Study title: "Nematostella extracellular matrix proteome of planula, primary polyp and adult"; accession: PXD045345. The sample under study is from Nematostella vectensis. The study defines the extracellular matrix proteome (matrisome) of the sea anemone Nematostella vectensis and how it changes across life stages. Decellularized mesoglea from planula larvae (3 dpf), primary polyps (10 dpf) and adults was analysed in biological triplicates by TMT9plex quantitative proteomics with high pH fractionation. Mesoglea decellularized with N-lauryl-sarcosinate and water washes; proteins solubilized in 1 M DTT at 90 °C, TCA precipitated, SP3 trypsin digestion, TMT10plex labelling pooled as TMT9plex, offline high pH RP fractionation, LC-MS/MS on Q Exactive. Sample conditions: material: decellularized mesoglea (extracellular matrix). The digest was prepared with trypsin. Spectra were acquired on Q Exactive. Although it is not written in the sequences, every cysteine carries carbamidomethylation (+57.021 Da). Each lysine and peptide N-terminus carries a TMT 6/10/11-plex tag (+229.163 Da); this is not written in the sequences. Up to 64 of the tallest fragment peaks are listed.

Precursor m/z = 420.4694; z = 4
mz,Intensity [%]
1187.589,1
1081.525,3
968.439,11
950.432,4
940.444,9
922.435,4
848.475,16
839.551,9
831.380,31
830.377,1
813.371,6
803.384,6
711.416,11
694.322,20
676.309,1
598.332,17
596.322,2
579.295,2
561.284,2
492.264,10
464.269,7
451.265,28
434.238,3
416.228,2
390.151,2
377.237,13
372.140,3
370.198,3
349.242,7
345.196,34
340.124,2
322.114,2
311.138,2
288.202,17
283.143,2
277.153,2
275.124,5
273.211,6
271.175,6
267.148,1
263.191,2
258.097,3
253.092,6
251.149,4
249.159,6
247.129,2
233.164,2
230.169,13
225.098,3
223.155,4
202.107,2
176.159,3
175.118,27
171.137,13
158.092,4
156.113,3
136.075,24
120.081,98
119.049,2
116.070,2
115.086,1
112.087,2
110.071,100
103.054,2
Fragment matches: immonium H at 110.071, immonium R-NH3 at 112.087, immonium F at 120.081, immonium Y at 136.075, y1-NH3 at 158.092, y1 at 175.118, internal HL-CO at 223.155, internal DH-CO at 225.098, tag ion at 230.169, internal HH-CO at 247.129, internal YL-CO at 249.159, internal HL at 251.149, internal DH at 253.092, y2-NH3 at 271.175, internal HH at 275.124, internal YL at 277.153, internal FY-CO at 283.143, y2 at 288.202, internal FY at 311.138, internal SDH-H2O at 322.114, internal SDH at 340.124, b1 at 345.196, internal DHH at 390.151, y6-NH3^2 at 416.228, y3-NH3 at 434.238, y3 at 451.265, a2 at 464.269, b2 at 492.264, b3-H2O at 561.284, b3 at 579.295, y4 at 598.332, b4-H2O at 676.309, b4 at 694.322, y5 at 711.416, a5 at 803.384, b5-H2O at 813.371, b5 at 831.380, y6 at 848.475, a6 at 940.444, b6-H2O at 950.432, b6 at 968.439, b7 at 1081.525, y9 at 1187.589
First choice: DFSDHHLFYLR
Certainty: 99%
Also possible: none
Elemental formula: C76[13C]4H112N19[15N]O20 | Calculated monoisotopic mass: 1677.8466 Da | Precursor mass error: +1.1 ppm | Bond coverage: 10 of 10 | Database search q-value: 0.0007 | Protein match: methylenetetrahydrofolate reductase (NADPH) (NEMVEDRAFT_v1g234844, A7S360)